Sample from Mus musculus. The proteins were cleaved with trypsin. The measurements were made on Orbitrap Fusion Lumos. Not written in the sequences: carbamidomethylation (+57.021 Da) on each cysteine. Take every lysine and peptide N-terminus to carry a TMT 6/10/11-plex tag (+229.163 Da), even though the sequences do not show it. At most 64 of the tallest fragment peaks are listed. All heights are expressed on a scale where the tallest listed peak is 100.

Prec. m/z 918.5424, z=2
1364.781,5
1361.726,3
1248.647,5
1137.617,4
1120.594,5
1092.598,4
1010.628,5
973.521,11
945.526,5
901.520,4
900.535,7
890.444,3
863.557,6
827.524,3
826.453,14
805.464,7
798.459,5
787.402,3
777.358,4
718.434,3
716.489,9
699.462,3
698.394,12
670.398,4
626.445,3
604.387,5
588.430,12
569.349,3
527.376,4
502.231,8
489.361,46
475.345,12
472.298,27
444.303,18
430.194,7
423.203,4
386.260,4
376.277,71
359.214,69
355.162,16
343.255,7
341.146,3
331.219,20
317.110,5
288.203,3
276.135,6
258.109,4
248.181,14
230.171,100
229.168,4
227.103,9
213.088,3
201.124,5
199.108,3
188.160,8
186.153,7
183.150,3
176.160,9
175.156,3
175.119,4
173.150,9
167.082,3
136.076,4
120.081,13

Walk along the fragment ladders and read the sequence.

Precursor record: m/z 918.5424 | charge 2+ | neutral mass 1835.070 Da.

Here is the y series, read from the C-terminus and starting from water plus a proton (19.018):
y1 376.277: +357.259 = K(+229.16)
y2 475.345: +99.068 = V
y3 588.430: +113.085 = L/I
y4 716.489: +128.059 = Q
y5 863.557: +147.068 = F
y6 1010.628: +147.071 = F
y 1364.781: +354.153 = an unassigned stretch
The last y ion falls 471.30 short of MH+, which corresponds to a gap (could be E + L/I, after taking off the terminal +229.16, in either order)

Beginning at a proton (1.007), read the b ions from the N-terminus:
b1 359.214: +358.207 = E with the terminal +229.16
b2 472.298: +113.084 = L/I
b3 569.349: +97.051 = P
b4 698.394: +129.045 = E
b5 826.453: +128.059 = Q
b6 973.521: +147.068 = F
b7 1120.594: +147.073 = F
b8 1248.647: +128.053 = Q
b9 1361.726: +113.079 = L/I
Remaining mass between the last b ion and MH+ - H2O: 456.34 = a gap (could be K(+229.16) + V, in either order)

The matching peptide is ELPEQFFQLVK; 1835.060 Da is its calculated mass. These steps cannot tell L from I.

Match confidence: firm
Assigned peaks:
y1 +K: 376.28
y2 +V: 475.35
y3 +L: 588.43
y4 +Q: 716.49
y5 +F: 863.56
y6 +F: 1010.63
y9 +PEQ: 1364.78
b1 +E: 359.21
b2 +L: 472.30
b3 +P: 569.35
b4 +E: 698.39
b5 +Q: 826.45
b6 +F: 973.52
b7 +F: 1120.59
b8 +Q: 1248.65
b9 +L: 1361.73
y4-NH3: 699.46
a1: 331.22
a2: 444.30
a4: 670.40
a5: 798.46
a6: 945.53
a7: 1092.60
PE-CO internal: 199.11
PE internal: 227.10
EQ internal: 258.11
QF internal: 276.14
PEQ internal: 355.16
QFF internal: 423.20
PEQF internal: 502.23
PEQFFQ internal: 777.36
immonium F: 120.08
whole tag: 230.17